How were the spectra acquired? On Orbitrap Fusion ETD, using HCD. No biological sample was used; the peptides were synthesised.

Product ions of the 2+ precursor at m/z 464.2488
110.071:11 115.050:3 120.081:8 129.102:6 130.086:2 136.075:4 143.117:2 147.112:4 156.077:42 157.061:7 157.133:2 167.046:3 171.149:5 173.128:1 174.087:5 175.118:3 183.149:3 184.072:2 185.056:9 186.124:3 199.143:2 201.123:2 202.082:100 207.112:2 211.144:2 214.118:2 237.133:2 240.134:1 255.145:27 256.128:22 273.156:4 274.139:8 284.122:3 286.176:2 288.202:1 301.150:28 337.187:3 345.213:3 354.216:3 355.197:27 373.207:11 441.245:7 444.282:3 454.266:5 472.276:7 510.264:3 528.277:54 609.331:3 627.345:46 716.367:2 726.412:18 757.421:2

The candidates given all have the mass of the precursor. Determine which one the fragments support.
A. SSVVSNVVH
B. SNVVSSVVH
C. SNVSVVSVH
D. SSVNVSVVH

B, i.e. SNVVSSVVH. For the b and y ions, the match counts are 5 for A, 9 for B, 7 for C and 5 for D.

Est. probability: 99%
Annotation: 156.077 [y1+ +H], 255.145 [y2+ +V], 354.216 [y3+ +V], 441.245 [y4+ +S], 528.277 [y5+ +S], 627.345 [y6+ +V], 726.412 [y7+ +V], 202.082 [b2+ +SN], 301.150 [b3+ +V], 237.133 [y2-H2O+], 510.264 [y5-H2O+], 609.331 [y6-H2O+], 184.072 [b2-H2O+], 185.056 [b2-NH3+], 284.122 [b3-NH3+], 174.087 [a2+], 273.156 [a3+], 171.149 [int VV-CO], 186.124 [int NV-CO], 199.143 [int VV], 214.118 [int NV], 256.128 [int VSS-H2O], 274.139 [int VSS], 286.176 [int VVS], 373.207 [int VVSS], 110.071 [imm. H]